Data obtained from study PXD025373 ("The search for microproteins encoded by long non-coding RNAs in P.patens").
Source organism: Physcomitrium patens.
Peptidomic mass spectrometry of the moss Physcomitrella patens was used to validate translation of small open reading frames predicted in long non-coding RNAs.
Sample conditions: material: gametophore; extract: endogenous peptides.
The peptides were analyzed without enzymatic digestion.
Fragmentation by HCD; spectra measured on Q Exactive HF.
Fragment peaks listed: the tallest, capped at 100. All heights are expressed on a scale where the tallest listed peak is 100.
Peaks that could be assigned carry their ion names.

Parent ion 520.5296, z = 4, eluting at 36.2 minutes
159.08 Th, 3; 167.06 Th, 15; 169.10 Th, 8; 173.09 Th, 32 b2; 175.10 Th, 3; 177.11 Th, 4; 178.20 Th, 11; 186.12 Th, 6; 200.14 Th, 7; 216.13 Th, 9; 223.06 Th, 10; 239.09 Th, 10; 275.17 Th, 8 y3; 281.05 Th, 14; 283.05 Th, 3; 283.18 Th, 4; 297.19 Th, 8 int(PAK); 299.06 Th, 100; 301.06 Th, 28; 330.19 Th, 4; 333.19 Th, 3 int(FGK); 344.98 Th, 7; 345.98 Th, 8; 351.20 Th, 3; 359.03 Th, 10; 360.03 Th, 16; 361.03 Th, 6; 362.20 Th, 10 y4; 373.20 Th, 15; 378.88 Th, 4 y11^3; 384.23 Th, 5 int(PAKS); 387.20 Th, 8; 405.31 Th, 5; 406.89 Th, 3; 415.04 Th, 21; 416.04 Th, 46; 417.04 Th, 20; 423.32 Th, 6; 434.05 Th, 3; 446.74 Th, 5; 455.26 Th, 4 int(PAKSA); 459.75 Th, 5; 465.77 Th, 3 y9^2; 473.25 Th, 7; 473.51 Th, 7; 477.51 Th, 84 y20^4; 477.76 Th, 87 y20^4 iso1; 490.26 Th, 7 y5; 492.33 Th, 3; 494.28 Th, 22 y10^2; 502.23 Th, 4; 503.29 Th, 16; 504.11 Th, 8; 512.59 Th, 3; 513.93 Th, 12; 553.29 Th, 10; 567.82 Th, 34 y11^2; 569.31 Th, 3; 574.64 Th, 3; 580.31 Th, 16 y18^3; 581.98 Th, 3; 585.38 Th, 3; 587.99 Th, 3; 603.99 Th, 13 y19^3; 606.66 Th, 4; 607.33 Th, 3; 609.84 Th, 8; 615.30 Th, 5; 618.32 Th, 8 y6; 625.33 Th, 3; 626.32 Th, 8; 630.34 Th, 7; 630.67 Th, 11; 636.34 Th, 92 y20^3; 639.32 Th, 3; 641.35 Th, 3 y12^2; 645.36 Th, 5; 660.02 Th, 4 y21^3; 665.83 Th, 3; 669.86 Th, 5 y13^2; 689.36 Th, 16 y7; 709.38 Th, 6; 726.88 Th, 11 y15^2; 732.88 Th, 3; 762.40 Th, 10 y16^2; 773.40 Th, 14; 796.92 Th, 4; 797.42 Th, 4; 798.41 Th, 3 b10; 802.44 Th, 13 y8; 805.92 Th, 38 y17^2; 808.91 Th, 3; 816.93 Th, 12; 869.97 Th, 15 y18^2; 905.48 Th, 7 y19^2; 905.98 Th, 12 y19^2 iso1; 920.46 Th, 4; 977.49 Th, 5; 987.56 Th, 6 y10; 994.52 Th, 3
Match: TAPAKSAGGGFFGKIAQQSKGA, probability 0.99
Modified residues: none | Monoisotopic mass: 2078.0909 Da | Precursor mass error: -0.8 ppm | Explained intensity: 48% | Backbone bonds with an ion: 18 of 21 | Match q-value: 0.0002 | Protein: Uncharacterized protein (LOC112281944, A9RJU4) | Protein positions: 240-261 | Order taken from the database: K20-A22